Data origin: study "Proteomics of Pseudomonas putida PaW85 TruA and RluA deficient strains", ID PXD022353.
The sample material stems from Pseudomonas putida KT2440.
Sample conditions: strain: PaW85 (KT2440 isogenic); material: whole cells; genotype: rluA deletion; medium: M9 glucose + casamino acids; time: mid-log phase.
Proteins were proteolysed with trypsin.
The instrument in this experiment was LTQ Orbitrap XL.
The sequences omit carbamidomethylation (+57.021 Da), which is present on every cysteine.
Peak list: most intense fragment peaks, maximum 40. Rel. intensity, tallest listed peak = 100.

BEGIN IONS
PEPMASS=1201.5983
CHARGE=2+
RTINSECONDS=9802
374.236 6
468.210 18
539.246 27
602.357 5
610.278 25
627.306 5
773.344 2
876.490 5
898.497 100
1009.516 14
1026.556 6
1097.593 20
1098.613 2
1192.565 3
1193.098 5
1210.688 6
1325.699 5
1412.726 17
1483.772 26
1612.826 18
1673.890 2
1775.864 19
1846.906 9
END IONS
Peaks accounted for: [(374.236, "y3 +NLK"), (602.357, "y5 +DL"), (898.497, "y8 +PAQ"), (1026.556, "y9 +Q"), (1097.593, "y10 +A"), (1210.688, "y11 +L"), (1325.699, "y12 +D"), (1412.726, "y13 +S"), (1483.772, "y14 +A"), (1612.826, "y15 +E"), (1775.864, "y16 +Y"), (1846.906, "y17 +A"), (627.306, "b6"), (1009.516, "y9-NH3"), (468.210, "b4-NH3"), (539.246, "b5-NH3"), (610.278, "b6-NH3"), (773.344, "b7-NH3"), (1193.098, "precursor-NH3^2+")]
Proposed peptides: {"QLQDAAYEASDLAQPAQDLNLK": 0.99}
Molecular formula: C103H164N28O38; Calculated mass: 2401.1761 Da; Error: +2.5 ppm; Intensity explained: 97%; From protein: Periplasmic chaperone PpiD (PP_2304, Q88KI6); Location: 396-417; Species: Pseudomonas putida; Observed mass: 2401.182 Da; Residues the ladder does not order: Q1-A5, P15-Q17, D18-L19, N20-K22